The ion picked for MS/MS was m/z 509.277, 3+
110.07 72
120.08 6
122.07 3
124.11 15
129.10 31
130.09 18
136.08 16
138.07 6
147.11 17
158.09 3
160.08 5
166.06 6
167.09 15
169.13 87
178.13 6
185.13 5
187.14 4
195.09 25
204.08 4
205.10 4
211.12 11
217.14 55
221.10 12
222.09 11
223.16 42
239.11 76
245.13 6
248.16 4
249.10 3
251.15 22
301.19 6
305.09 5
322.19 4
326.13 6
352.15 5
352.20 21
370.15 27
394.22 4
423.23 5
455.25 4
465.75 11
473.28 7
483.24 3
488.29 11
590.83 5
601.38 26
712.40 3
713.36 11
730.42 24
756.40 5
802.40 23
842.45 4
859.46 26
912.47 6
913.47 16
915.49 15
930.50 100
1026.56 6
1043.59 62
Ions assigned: 147.11 = y1 | 488.29 = y4 | 601.38 = y5 | 301.19 = y5++ | 730.42 = y6 | 859.46 = y7 | 930.50 = y8 | 465.75 = y8++ | 1043.59 = y9 | 590.83 = y10++ | 394.22 = y10+++ | 245.13 = b2 | 483.24 = b4 | 129.10 = y1-H2O | 130.09 = y1-NH3 | 712.40 = y6-H2O | 913.47 = y8-NH3 | 1026.56 = y9-NH3 | 217.14 = a2 | 185.13 = IA internal | 211.12 = TH-CO internal | 221.10 = TH-H2O internal | 223.16 = HI-CO internal | 239.11 = TH internal | 251.15 = HI internal | 322.19 = HIA internal | 352.20 = THI internal | 370.15 = MTH internal | 110.07 = Imm-H
Sequences that fit:
* IMTHIAEEIRNAK (0.99)
Theoretical neutral mass: 1524.8082 Da
Share of listed intensity explained: 69%
Backbone bonds with an ion: 9 of 12
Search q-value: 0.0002
Residues whose order the peaks leave open: I1-M2, R10-A12

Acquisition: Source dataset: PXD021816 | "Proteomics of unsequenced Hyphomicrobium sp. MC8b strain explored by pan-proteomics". Taxon: Hyphomicrobium sp. MC8b. Digestion of the proteins employed trypsin. Instrument: Q Exactive HF.